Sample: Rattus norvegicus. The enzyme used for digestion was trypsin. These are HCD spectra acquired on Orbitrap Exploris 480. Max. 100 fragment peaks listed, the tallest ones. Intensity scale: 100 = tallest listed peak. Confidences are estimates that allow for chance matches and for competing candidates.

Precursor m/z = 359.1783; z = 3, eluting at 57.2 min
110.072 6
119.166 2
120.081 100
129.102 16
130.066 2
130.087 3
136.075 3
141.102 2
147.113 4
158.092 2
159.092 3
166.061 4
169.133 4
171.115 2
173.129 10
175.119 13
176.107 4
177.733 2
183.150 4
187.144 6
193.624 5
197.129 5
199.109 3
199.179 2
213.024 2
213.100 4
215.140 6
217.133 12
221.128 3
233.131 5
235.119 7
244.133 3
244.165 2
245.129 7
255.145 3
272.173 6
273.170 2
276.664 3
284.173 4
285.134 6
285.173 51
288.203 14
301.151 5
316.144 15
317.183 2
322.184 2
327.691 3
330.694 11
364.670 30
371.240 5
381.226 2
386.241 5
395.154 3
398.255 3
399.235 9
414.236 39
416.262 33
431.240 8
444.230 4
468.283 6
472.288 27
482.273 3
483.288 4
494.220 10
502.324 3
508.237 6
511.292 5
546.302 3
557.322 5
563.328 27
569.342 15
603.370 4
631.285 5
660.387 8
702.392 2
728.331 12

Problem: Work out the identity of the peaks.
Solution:
| m/z | ion |
|---|---|
| 110.072 | imm(H) |
| 120.081 | imm(F) |
| 158.092 | y1-NH3 |
| 175.119 | y1 |
| 221.128 | a2 |
| 316.144 | y5++ |
| 364.670 | y6++ |
| 395.154 | y3 |
| 494.220 | y4 |
| 631.285 | y5 |
| 728.331 | y6 |

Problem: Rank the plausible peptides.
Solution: FTVPHVC(mmts)AR
Match probability: 98%
Alternatives: nothing close